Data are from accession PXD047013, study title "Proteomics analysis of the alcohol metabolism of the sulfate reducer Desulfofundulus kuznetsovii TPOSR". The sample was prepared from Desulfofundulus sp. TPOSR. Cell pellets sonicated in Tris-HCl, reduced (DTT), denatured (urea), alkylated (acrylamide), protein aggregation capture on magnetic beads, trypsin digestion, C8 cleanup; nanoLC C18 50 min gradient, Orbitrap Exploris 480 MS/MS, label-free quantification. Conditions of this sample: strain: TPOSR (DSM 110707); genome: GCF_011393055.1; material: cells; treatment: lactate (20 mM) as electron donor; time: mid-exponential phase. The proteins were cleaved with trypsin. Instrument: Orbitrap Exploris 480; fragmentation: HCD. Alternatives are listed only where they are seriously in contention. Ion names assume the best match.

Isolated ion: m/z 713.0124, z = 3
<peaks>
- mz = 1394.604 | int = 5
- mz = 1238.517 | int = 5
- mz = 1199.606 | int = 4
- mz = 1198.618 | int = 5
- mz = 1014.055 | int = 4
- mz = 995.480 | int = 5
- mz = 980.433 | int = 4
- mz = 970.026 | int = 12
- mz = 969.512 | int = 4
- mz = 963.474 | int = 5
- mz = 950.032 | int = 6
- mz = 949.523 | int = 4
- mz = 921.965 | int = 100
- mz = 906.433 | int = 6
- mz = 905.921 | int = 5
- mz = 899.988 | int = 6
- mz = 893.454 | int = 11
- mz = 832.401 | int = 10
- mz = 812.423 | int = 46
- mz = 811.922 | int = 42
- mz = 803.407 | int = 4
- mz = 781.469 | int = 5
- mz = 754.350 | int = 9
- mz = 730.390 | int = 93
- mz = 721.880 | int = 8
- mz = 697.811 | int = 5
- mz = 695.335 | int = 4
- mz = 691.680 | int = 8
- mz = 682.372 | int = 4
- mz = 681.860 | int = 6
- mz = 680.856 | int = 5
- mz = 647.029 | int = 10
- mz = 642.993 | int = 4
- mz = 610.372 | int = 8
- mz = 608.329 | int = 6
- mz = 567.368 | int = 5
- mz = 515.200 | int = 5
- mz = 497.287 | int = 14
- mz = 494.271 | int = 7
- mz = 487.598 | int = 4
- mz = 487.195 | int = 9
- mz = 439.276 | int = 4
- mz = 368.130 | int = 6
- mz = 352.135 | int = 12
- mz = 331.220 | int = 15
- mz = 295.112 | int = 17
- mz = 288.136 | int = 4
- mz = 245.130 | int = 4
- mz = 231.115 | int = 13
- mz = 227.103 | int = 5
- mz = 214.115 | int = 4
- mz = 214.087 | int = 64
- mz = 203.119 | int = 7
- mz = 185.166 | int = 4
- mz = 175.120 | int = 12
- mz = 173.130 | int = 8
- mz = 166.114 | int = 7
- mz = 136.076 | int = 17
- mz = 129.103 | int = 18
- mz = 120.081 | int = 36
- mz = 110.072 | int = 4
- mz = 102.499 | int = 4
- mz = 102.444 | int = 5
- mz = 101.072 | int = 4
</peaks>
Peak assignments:
* 175.120 = y1
* 331.220 = y2
* 166.114 = y2++
* 494.271 = y9++
* 608.329 = y11++
* 681.860 = y12++
* 730.390 = y13++
* 811.922 = y14++
* 893.454 = y15++
* 921.965 = y16++
* 995.480 = y17++
* 295.112 = b2
* 352.135 = b3
* 515.200 = b4
* 1198.618 = y11-NH3
* 721.880 = y13-NH3++
* 803.407 = y14-NH3++
* 231.115 = b2-CH4SO
* 288.136 = b3-CH4SO
* 691.680 = precursor-CH4SO+++
* 245.130 = int. PF
* 368.130 = int. M(+15.99)GY
* 101.072 = immonium Q
* 120.081 = immonium F
* 136.076 = immonium Y
* 812.423 = y14++ 13C
Hits:
1) FM(+15.99)GYYPFVEGQVVTGDRR - high, 99%
Precursor error: +2.6 ppm | Explained intensity: 62% | Protein: Riboflavin biosynthesis protein (SAMN02745219_00311, A0A1M6B508) | Position in protein: 183-200 | Observed mass: 2136.015 Da